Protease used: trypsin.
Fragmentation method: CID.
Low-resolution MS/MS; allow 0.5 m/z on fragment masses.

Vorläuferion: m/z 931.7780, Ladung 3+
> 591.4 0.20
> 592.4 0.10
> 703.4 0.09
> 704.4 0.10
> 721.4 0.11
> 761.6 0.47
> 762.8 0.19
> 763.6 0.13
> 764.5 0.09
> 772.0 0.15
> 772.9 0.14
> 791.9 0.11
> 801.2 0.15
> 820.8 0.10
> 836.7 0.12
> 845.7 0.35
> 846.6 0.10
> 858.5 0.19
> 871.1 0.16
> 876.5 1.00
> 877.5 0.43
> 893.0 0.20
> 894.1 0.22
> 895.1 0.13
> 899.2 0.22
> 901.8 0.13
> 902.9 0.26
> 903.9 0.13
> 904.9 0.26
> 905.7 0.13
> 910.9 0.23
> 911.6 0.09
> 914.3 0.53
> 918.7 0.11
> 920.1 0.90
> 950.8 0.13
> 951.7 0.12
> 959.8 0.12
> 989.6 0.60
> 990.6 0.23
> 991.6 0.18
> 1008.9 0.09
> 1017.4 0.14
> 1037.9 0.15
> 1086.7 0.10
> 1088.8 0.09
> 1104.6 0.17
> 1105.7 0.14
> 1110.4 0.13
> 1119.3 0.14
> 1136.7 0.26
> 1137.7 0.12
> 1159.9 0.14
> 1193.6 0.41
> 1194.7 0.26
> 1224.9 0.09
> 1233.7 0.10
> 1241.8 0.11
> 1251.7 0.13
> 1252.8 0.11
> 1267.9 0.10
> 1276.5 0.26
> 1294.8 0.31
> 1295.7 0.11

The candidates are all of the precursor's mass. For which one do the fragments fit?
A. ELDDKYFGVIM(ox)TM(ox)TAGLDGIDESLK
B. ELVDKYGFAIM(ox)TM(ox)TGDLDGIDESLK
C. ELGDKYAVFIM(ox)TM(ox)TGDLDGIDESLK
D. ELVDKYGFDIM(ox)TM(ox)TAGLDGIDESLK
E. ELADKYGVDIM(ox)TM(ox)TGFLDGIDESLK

The answer is E, ELADKYGVDIM(ox)TM(ox)TGFLDGIDESLK. b and y ions with a match: 13 for A, 14 for B, 15 for C, 12 for D and 25 for E.

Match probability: 0.99
Fragment ions: {"y8 or b8": 876.5, "y9": 989.6, "y7": 761.6, "y11": 1193.6, "y15^2": 845.7, "y12": 1294.8, "b16^2": 902.9, "y11 isotope": 1194.7, "y10": 1136.7, "y23^2": 1276.5, "y9 isotope": 990.6, "y5": 591.4, "b8-18 or y8-18": 858.5, "b10": 1104.6, "y14^2": 772.0, "b14^2": 801.2, "y20^2": 1119.3, "b10 isotope": 1105.7, "b11": 1251.7, "y17^2 or b17^2": 959.8, "y10 isotope": 1137.7, "y12 isotope": 1295.7, "b11 isotope": 1252.8, "y13^2": 721.4, "b23^2 or y23-17^2": 1267.9, "y6": 704.4, "b11-18": 1233.7, "y5 isotope": 592.4, "b6-17": 703.4}